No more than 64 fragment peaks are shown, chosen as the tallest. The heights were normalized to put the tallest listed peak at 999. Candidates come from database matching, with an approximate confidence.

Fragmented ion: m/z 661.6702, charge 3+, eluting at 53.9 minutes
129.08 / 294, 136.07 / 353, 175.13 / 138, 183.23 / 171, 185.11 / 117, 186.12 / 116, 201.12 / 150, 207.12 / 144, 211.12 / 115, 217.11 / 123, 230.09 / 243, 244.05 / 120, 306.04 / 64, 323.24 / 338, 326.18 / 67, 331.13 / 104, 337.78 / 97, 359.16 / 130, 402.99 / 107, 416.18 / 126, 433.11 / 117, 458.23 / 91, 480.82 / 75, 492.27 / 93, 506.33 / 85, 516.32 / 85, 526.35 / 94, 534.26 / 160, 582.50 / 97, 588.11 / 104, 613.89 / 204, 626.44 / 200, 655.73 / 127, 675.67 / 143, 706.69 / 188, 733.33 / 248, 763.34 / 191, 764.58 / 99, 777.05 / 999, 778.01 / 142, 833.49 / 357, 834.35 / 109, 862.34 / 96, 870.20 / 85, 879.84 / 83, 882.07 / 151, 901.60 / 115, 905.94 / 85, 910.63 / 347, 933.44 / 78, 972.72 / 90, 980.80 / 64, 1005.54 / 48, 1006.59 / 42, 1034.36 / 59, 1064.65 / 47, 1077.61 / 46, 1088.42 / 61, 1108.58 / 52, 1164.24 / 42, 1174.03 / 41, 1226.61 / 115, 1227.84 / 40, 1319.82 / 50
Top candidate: YGPLSDVSIVYDQQSRR [99%]
Monoisotopic mass: 1981.9858 Da
Intensity explained: 38%
Bond coverage: 12 of 16
Measured neutral mass: 1981.989 Da
Stretches of unproven order: S8-I9, Y11-D12, Q13-S15
Assignments:
175.13: y1+
331.13: y2+
337.78: y5++
526.35: y8++
626.44: y10++
675.67: y11++
733.33: y12++
777.05: y13++
833.49: y14++
882.07: y15++
910.63: y16++
516.32: b10++
901.60: y16-H2O++
136.07: immonium Y

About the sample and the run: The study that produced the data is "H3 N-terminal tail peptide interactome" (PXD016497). Organism: Xenopus laevis. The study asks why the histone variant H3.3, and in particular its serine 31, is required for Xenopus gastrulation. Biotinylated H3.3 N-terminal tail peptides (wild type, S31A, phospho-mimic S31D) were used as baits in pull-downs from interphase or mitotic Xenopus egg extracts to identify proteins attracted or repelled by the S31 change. Peptides were produced with trypsin as the protease. Mass spectrometer Orbitrap Fusion, fragmentation HCD. Fragment m/z values are accurate only to about 0.5.